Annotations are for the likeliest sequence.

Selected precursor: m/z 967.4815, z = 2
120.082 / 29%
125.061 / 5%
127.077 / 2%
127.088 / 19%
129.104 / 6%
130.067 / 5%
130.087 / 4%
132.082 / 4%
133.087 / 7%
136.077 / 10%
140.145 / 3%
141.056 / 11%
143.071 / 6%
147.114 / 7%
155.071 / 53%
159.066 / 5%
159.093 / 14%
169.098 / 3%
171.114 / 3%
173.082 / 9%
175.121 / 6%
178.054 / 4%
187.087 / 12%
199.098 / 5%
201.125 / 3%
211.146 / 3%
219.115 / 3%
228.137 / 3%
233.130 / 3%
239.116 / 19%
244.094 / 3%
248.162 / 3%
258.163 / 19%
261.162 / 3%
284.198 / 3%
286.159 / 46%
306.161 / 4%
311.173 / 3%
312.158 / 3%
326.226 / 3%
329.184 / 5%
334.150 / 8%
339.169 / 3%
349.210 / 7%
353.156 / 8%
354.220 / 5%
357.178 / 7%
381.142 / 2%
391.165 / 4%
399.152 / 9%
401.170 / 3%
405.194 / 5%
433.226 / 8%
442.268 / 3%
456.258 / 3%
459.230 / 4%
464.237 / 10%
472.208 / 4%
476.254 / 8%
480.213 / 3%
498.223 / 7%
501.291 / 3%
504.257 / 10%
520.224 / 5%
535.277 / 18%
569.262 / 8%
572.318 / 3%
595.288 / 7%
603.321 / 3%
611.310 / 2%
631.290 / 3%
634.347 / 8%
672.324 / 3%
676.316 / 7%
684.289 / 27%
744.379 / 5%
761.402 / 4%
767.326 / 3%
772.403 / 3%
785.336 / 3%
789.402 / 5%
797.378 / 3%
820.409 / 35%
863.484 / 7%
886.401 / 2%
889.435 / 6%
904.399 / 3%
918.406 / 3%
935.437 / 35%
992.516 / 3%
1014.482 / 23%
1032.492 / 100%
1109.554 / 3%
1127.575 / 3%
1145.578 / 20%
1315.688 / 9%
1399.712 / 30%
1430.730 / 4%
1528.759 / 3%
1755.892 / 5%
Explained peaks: Imm-F 120.082, y1-18 129.104, y1-17 130.087, y1 147.114, Imm-W 159.093, internal GI 171.114, internal LP 211.146, internal FA 219.115, internal ADG 244.094, y2 248.162, a2 258.163, internal GIL 284.198, b2 286.159, y3 349.210, internal ADGI 357.178, internal FADG 391.165, internal PN(+0.98)GE 399.152, internal N(+0.98)GEV 401.170, internal WFA 405.194, b3 433.226, y4 464.237, internal PN(+0.98)GEV 498.223, b4 504.257, internal WFAD 520.224, y5 535.277, internal PN(+0.98)GEVA 569.262, y6 634.347, b6 676.316, a7 761.402, b7 789.402, y8 820.409, y9-17 918.406, y9 935.437, y10-18 1014.482, y10 1032.492, y11-18 1127.575, y11 1145.578, y13 1315.688, b13 1399.712, y14 1430.730
Best match: VWFADGILPN(+0.98)GEVADTTK (secure, 99%)
Precursor mass error: +0.8 ppm | Explained intensity: 59% | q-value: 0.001 | Protein: Zinc finger FYVE domain-containing protein 16 (ZFYVE16, Q7Z3T8) | Residues whose order the peaks leave open: V1-W2, G11-E12

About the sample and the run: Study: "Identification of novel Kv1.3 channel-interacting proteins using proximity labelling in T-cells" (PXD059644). The sample was obtained from Homo sapiens. Sample conditions: strain: Jurkat clone E6-1; material: cells; medium: RPMI-1640 with 10% FBS. Proteolysis was carried out with trypsin. Tandem mass spectra were obtained on Q Exactive. Note that fragments of known charge are reported as if singly charged.